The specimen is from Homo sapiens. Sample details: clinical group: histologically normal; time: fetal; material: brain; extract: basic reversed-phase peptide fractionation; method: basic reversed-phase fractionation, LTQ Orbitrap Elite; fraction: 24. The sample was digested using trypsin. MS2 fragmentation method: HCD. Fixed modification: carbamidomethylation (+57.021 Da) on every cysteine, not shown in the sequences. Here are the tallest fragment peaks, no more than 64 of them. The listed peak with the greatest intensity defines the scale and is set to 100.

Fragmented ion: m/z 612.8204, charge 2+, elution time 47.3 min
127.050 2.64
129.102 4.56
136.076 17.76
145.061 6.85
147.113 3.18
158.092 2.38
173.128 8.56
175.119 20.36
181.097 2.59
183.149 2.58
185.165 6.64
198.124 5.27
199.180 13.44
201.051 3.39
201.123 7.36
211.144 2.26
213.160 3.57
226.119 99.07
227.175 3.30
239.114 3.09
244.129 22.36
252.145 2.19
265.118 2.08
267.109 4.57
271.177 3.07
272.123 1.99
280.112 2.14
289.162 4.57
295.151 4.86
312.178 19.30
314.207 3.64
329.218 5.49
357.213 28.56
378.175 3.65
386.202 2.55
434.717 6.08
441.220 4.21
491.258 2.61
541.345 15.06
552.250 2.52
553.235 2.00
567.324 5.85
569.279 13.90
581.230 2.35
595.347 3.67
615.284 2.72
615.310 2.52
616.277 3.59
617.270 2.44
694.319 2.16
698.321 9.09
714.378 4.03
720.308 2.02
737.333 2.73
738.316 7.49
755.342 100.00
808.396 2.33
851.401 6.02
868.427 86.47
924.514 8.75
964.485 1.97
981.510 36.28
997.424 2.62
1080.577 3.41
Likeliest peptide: (carb)-TVIIGEQEHR (very strong)
Modifications: carbamylation on the N-terminus
Elemental formula: C51H85N17O18
Theoretical neutral mass: 1223.6258 Da
Share of listed intensity explained: 79%
Source protein: Caytaxin (ATCAY, Q86WG3)
Protein positions: 156-165
Residues whose order the peaks leave open: none
Ion assignments:
y6	755.342
b2-H2O	226.119
y7	868.427
y8	981.510
b3	357.213
b2	244.129
y1	175.119
y2	312.178
y4	569.279
internal II-CO	199.180
y5	698.321
y6-NH3	738.316
b1	145.061
internal VI-CO	185.165
y7(2+)	434.717
y7-NH3	851.401
a3	329.218
y2-NH3	295.151
internal EH	267.109
y3	441.220
y6(2+)	378.175
internal VI	213.160
y9	1080.577
internal II	227.175
internal EH-CO	239.114
y6-H2O	737.333
y8(2+)	491.258
y4-NH3	552.250
y1-NH3	158.092
y8-NH3	964.485